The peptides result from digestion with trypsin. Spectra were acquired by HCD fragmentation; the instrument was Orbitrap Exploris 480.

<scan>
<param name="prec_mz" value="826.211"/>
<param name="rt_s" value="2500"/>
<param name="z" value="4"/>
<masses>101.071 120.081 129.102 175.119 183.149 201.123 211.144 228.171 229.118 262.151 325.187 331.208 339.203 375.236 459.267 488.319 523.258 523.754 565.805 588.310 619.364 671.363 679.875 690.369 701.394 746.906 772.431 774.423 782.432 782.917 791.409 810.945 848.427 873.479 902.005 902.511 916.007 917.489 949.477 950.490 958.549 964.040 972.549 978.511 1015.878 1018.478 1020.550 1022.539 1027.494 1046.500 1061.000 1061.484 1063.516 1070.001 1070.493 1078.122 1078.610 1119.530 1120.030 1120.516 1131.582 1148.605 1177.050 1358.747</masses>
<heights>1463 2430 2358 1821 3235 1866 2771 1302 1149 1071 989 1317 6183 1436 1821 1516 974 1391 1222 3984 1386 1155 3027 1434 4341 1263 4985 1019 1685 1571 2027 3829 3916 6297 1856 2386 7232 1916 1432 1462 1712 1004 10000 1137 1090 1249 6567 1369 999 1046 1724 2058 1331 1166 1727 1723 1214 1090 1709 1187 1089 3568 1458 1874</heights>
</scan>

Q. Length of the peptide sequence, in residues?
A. Number of residues: 30.

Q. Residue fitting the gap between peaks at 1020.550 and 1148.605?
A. Gap 128.055: glutamine (Q), residue mass 128.059.

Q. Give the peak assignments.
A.
m/z 175.119: y1 +R
m/z 331.208: y3 +GV
m/z 459.267: y4 +Q
m/z 588.310: y5 +E
m/z 701.394: y6 +L
m/z 772.431: y7 +A
m/z 873.479: y8 +T
m/z 1020.550: y9 +F
m/z 1148.605: y10 +Q
m/z 1358.747: y12 +PL
m/z 679.875: y12++
m/z 690.369: b12++
m/z 746.906: b13++ +I
m/z 782.432: b14++ +A
m/z 810.945: b15++ +G
m/z 916.007: b17++ +PL
m/z 972.549: b18++ +L
m/z 1131.582: y10-NH3
m/z 565.805: y10-H2O++
m/z 671.363: y12-NH3++
m/z 964.040: b18-NH3++
m/z 183.149: internal PL-CO
m/z 211.144: internal PL
m/z 325.187: internal PVQ
m/z 339.203: internal PLQ
m/z 101.071: immonium Q
m/z 120.081: immonium F

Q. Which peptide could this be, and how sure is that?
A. KLEQNQKDAPVQIAGPLLPLQFTALEQGVR
Probability: 99%
Probable second peptide in the scan: DLMDSKGSDSLVEALRMDSSVNTGGDMLLSR (4+), giving b2 229.118, y2 262.151, y3 375.236, y4 488.319, y5 619.364, y7 791.409, y8 848.427, y9 949.477, y10 1063.516